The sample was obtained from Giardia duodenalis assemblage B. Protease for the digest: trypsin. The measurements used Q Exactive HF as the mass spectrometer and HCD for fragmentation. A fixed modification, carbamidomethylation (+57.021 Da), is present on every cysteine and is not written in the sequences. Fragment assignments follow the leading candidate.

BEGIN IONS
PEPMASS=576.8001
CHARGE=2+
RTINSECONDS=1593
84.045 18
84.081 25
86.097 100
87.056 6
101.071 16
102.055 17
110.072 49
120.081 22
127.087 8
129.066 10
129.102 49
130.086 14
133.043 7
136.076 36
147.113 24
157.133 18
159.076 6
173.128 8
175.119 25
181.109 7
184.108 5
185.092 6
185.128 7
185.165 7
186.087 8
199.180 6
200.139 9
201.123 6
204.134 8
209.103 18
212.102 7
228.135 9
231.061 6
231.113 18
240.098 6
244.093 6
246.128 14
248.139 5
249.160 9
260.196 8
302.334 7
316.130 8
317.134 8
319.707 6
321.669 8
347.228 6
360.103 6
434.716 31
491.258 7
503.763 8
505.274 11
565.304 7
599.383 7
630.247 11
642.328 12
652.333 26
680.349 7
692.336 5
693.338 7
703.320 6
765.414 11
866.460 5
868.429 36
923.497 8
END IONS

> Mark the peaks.
y1 at 147.11 | y2 at 260.20 | y3 at 347.23 | y5 at 565.30 | y6 at 652.33 | y7 at 765.41 | y8 at 866.46 | b2 at 129.07 | y1-H2O at 129.10 | y1-NH3 at 130.09 | y10-H2O^2+ at 503.76 | b3-H2O at 212.10 | a2 at 101.07 | imm K-NH3 at 84.08 | imm L/I at 86.10

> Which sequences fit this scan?
AGTGTLSSMSIK
Match probability: 99%

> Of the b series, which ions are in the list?
b2.